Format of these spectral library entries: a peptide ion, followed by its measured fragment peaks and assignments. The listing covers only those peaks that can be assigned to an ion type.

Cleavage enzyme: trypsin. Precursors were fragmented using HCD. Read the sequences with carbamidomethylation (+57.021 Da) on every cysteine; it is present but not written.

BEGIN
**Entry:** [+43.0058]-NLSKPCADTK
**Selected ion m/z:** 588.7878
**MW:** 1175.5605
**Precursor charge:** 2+
mz 129.102 relInt 30 ann y1-H2O
mz 130.086 relInt 4 ann y1-NH3
mz 147.113 relInt 11 ann y1
mz 158.056 relInt 29 ann b1
mz 198.123 relInt 3 ann internal SK-H2O
mz 216.134 relInt 20 ann internal SK
mz 230.150 relInt 6 ann y2-H2O
mz 243.145 relInt 5 ann a2
mz 248.160 relInt 46 ann y2
mz 258.090 relInt 3 ann internal PC
mz 271.140 relInt 24 ann b2
mz 329.128 relInt 3 ann internal PCA
mz 329.218 relInt 2 ann internal LSK
mz 330.177 relInt 2 ann a3
mz 341.145 relInt 5 ann b3-NH3
mz 358.172 relInt 11 ann b3
mz 363.187 relInt 3 ann y3
mz 410.205 relInt 2 ann y7++
mz 434.224 relInt 5 ann y4
mz 444.154 relInt 14 ann internal PCAD
mz 453.721 relInt 6 ann y8++
mz 510.263 relInt 9 ann y9++
mz 545.202 relInt 3 ann internal PCADT
mz 579.782 relInt 3 ann precursor-H2O++
mz 580.274 relInt 11 ann precursor-NH3++
mz 594.254 relInt 4 ann y5
mz 673.297 relInt 8 ann y6-H2O
mz 691.307 relInt 100 ann y6
mz 801.391 relInt 2 ann y7-H2O
mz 819.401 relInt 17 ann y7
mz 888.422 relInt 4 ann y8-H2O
mz 906.433 relInt 42 ann y8
mz 912.386 relInt 6 ann b8-NH3
mz 929.413 relInt 15 ann b8
mz 1019.517 relInt 6 ann y9
END
Confidence: very likely, 90%

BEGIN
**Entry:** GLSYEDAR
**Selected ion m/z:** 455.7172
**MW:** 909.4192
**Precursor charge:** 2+
mz 102.055 relInt 5 ann imm(E)
mz 136.076 relInt 30 ann imm(Y)
mz 143.118 relInt 87 ann a2
mz 158.092 relInt 7 ann y1-NH3
mz 171.113 relInt 28 ann b2
mz 175.119 relInt 21 ann y1
mz 201.123 relInt 4 ann internal LS
mz 223.108 relInt 30 ann internal SY-CO
mz 229.129 relInt 5 ann y2-NH3
mz 240.134 relInt 4 ann b3-H2O
mz 246.156 relInt 65 ann y2
mz 251.102 relInt 5 ann internal SY
mz 258.145 relInt 7 ann b3
mz 361.183 relInt 13 ann y3
mz 472.215 relInt 4 ann y4-H2O
mz 490.225 relInt 37 ann y4
mz 653.288 relInt 30 ann y5
mz 722.310 relInt 5 ann y6-H2O
mz 740.320 relInt 100 ann y6
END
Confidence: near certain, 99%

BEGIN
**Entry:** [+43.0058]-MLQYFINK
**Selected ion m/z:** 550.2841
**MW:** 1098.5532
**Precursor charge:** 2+
mz 104.053 relInt 49 ann imm(M)
mz 120.081 relInt 20 ann imm(F)
mz 129.102 relInt 34 ann y1-H2O
mz 136.076 relInt 19 ann imm(Y)
mz 147.059 relInt 54 ann a1
mz 147.113 relInt 18 ann y1
mz 175.053 relInt 100 ann b1
mz 242.150 relInt 41 ann internal LQ
mz 261.155 relInt 44 ann y2
mz 283.143 relInt 7 ann internal YF-CO
mz 288.137 relInt 20 ann b2
mz 311.139 relInt 17 ann internal YF
mz 374.239 relInt 25 ann y3
mz 416.196 relInt 9 ann b3
mz 439.197 relInt 8 ann internal QYF
mz 521.308 relInt 41 ann y4
mz 552.280 relInt 13 ann internal LQYF
mz 684.371 relInt 78 ann y5
mz 795.404 relInt 40 ann y6-NH3
mz 812.429 relInt 73 ann y6
mz 925.513 relInt 54 ann y7
END
Confidence: very likely, 90%

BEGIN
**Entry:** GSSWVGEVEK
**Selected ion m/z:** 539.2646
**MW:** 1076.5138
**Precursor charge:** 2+
mz 117.066 relInt 5 ann a2
mz 129.102 relInt 10 ann y1-H2O
mz 130.086 relInt 4 ann y1-NH3
mz 145.061 relInt 8 ann b2
mz 147.113 relInt 13 ann y1
mz 159.092 relInt 31 ann imm(W)
mz 169.061 relInt 3 ann internal GE-H2O
mz 187.071 relInt 4 ann internal GE
mz 214.082 relInt 13 ann b3-H2O
mz 246.124 relInt 19 ann internal SW-CO
mz 256.108 relInt 6 ann internal SW-H2O
mz 258.145 relInt 8 ann y2-H2O
mz 274.118 relInt 23 ann internal SW
mz 276.155 relInt 12 ann y2
mz 286.140 relInt 10 ann internal VGE
mz 375.224 relInt 12 ann y3
mz 390.177 relInt 7 ann a4
mz 400.161 relInt 9 ann b4-H2O
mz 415.183 relInt 4 ann internal GEVE
mz 415.208 relInt 9 ann y7-NH3++
mz 418.171 relInt 4 ann b4
mz 458.232 relInt 5 ann y8-H2O++
mz 486.256 relInt 3 ann y4-H2O
mz 499.229 relInt 5 ann b5-H2O
mz 504.266 relInt 4 ann y4
mz 530.258 relInt 5 ann precursor-H2O++
mz 561.287 relInt 95 ann y5
mz 642.341 relInt 3 ann y6-H2O
mz 660.356 relInt 100 ann y6
mz 846.435 relInt 38 ann y7
mz 933.466 relInt 19 ann y8
END
Confidence: near certain, 99%